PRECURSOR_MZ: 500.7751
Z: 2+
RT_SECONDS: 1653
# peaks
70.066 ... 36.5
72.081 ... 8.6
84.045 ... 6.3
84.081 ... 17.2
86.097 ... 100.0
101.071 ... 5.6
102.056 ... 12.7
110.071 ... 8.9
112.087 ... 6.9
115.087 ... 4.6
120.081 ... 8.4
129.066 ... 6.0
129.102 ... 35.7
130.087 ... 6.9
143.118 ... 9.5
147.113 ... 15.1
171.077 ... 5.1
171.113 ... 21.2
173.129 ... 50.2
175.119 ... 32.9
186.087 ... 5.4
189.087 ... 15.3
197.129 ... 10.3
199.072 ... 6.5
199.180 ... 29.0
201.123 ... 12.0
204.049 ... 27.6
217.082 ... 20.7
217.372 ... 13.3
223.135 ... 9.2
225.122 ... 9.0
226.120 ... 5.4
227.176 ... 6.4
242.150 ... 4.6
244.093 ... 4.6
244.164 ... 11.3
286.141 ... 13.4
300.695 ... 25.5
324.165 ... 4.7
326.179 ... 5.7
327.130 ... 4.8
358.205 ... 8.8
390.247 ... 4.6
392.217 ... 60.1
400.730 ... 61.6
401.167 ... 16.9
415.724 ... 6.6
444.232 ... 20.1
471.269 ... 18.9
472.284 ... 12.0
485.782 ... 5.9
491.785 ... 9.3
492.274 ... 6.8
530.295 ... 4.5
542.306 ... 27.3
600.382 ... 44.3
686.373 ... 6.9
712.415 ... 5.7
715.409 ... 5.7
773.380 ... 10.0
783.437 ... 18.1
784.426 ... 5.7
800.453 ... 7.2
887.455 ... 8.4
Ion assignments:
70.066  P immonium
84.081  K-NH3 immonium
86.097  L/I immonium
112.087  R-NH3 immonium
129.102  y1-H2O
130.087  y1-NH3
143.118  a2
147.113  y1
171.113  b2
286.141  b3
300.695  y5++
358.205  y6++
390.247  y3
401.167  b4
415.724  y7++
444.232  y8++
600.382  y5
715.409  y6
887.455  y8
Candidate peptides:
  LGDDPLSRK: near certain, 99%
PTMs: none
Chemical formula: C42H73N13O15
Intensity explained: 40%
Bond coverage: 6 of 8
Species: Mus musculus

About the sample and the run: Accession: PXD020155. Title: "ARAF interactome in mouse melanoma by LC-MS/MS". Species of origin: Mus musculus. Experimental condition: strain: NRAS-mutated mouse melanoma cells; material: cultured melanoma cells; medium: HAM F-12 with 10% fetal bovine serum; extract: anti-ARAF immunoprecipitation, on-bead tryptic digest. Protein cleavage by trypsin. Acquisition details: instrument Q Exactive HF-X, fragmentation HCD.